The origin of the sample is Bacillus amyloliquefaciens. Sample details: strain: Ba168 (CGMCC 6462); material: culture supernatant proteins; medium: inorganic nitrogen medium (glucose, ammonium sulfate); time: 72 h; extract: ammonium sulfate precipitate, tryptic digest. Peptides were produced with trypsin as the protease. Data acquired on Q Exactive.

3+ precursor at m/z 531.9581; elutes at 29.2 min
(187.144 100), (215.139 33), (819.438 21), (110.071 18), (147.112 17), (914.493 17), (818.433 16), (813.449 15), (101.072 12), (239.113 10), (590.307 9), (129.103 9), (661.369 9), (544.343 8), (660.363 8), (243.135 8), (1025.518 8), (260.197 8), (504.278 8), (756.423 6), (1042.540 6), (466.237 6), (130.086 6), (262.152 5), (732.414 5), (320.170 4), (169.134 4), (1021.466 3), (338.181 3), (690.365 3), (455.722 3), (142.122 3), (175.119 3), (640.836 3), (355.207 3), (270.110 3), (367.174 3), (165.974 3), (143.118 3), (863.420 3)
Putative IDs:
* TLVTHQTGPDGQVIK [99%]
Modifications: none; Intensity explained: 74%; Cleavages seen: 10 of 14; Organism: Bacillus amyloliquefaciens
Peak assignments: 101.07 -> imm(Q) | 110.07 -> imm(H) | 129.10 -> y1-18 | 130.09 -> y1-17 | 147.11 -> y1 | 187.14 -> a2 | 215.14 -> b2 | 239.11 -> int TH | 260.20 -> y2 | 270.11 -> int GPD | 320.17 -> int VTH-18 | 338.18 -> int VTH | 367.17 -> int THQ | 466.24 -> int VTHQ | 544.34 -> y5 | 590.31 -> y11^2+ | 640.84 -> y12^2+ | 690.37 -> y13^2+ | 756.42 -> y7 | 813.45 -> y8 | 914.49 -> y9 | 1025.52 -> y10-17 | 1042.54 -> y10